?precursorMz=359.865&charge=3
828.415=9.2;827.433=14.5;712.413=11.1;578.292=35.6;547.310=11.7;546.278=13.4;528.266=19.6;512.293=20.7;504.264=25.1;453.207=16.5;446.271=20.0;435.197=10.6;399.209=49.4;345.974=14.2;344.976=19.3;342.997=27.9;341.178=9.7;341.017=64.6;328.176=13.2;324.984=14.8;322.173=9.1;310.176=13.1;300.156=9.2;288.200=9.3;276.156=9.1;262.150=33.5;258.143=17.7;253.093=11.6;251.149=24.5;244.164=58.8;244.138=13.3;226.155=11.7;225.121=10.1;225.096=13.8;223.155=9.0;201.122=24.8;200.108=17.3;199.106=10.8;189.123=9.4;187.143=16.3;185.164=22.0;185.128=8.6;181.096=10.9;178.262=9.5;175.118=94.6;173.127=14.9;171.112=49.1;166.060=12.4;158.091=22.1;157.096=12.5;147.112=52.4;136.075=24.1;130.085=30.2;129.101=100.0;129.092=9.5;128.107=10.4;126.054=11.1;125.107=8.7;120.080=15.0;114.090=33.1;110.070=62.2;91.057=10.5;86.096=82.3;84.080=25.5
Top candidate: LHDSILHSR (99%)
Modifications: none; Formula: C46H76N16O14; Share of listed intensity explained: 32%; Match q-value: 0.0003; Measured neutral mass: 1076.573 Da; Order not fixed by the main ion series: L1-H2
Labelled peaks:
175.118	y1
86.096	Imm-L/I
110.070	Imm-H
399.209	y3
262.150	y2
251.149	b2
158.091	y1-NH3
512.293	y4
200.108	y3++
453.207	b4
827.433	y7
244.138	y2-H2O
712.413	y6
435.197	b4-H2O
223.155	a2

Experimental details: enzyme=trypsin. How were the ions fragmented? By HCD.